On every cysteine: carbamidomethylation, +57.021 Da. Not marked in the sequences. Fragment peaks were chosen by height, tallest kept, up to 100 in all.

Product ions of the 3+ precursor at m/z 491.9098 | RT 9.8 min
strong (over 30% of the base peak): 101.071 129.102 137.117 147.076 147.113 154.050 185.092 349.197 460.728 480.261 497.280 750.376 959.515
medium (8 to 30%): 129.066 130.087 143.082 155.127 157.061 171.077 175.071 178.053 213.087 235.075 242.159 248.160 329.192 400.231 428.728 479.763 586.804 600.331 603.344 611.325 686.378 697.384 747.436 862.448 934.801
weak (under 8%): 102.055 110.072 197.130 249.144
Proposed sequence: SSQPDPDK(+8)NPASSK(+8) (confidence 0.99)
Calculated monoisotopic mass: 1472.7078 Da | Mass error: -0.2 ppm | Protein's organism: Homo sapiens
What each peak is: 101.071 is immonium Q | 137.117 is y1-H2O | 480.261 is y9²⁺ | 497.280 is y5 | 147.076 is a2 | 959.515 is y9 | 349.197 is int. PDK(+8) | 242.159 is y2 | 155.127 is y1 | 611.325 is y6 | 329.192 is y3 | 747.436 is y7 | 175.071 is b2 | 400.231 is y4 | 157.061 is b2-H2O | 249.144 is y5²⁺

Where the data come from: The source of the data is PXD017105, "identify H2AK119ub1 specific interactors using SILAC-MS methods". Species: Homo sapiens. Recorded for this sample: strain: HEK293T; material: nuclear extract pull-down; extract: mononucleosome pull-down, in-gel digest; bait: H2AK119ub1 mononucleosome and unmodified H2A mononucleosome mixed. Peptides were produced with trypsin as the protease. The measurements used Q Exactive as the mass spectrometer and HCD for fragmentation.